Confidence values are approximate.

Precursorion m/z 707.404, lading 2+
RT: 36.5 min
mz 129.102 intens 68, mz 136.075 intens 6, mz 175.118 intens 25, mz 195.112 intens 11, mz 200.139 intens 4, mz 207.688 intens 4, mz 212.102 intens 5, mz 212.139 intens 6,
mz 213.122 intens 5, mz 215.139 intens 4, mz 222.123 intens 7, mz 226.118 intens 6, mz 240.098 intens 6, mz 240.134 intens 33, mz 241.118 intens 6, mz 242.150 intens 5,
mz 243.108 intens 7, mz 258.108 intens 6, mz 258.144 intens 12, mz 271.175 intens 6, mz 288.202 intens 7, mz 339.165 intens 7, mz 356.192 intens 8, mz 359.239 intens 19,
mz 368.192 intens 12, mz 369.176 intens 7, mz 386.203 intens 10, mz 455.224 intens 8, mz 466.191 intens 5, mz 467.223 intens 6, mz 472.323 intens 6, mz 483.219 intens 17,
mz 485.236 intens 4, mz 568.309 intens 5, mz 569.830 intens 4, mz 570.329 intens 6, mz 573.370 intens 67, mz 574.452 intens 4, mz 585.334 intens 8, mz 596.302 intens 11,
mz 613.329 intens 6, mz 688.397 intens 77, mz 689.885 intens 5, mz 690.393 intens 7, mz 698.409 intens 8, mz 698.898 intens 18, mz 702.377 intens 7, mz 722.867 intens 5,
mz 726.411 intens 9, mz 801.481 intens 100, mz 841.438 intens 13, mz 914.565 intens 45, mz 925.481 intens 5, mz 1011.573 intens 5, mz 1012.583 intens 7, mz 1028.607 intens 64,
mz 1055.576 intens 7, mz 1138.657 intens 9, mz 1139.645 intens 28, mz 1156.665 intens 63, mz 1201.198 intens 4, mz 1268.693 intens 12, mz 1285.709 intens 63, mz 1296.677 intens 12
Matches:
* KEQNLIDTLAIR, probability 0.99
PTMs: none; Elemental formula: C61H108N18O20; Theoretical neutral mass: 1412.7987 Da; Share of listed intensity explained: 79%; From protein: Ribonuclease R (rnr, A5FL71); Position in protein: 539-550
What each peak is: y1 = 175.118, y2 = 288.202, y3 = 359.239, y4 = 472.323, y5 = 573.370, y6 = 688.397, y7 = 801.481, y8 = 914.565, y9 = 1028.607, y10 = 1156.665, y11 = 1285.709, b2 = 258.144, b3 = 386.203, b5 = 613.329, b6 = 726.411, b7 = 841.438, b9 = 1055.576, y2-17 = 271.175, y9-17 = 1011.573, y10-18 = 1138.657, y10-17 = 1139.645, y10-18^2+ = 569.830, y10-17^2+ = 570.329, y11-17 = 1268.693, b2-18 = 240.134, b2-17 = 241.118, b3-18 = 368.192, b3-17 = 369.176, b4-17 = 483.219, b5-17 = 596.302, a5 = 585.334, precursor-17^2+ = 698.898, int. TL = 215.139, int. EQ-18 = 240.098, int. QN = 243.108, int. EQ = 258.108, int. QNL = 356.192, int. EQNL = 485.236

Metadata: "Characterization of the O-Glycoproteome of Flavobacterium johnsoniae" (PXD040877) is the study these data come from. The sample was sourced from Flavobacterium johnsoniae UW101. The study characterises the O-glycoproteome of the gliding Bacteroidota bacterium Flavobacterium johnsoniae, identifying glycosylation sites and the major glycan structure. Cells were fractionated into membrane (cell envelope), soluble and culture fluid fractions. Each fraction was separated by SDS-PAGE into 12 bands and analysed. Sample details: strain: UW101; extract: SDS-PAGE gel bands, trypsin digest. The protein sample was treated with trypsin for digestion. Which instrument? Orbitrap Fusion Lumos.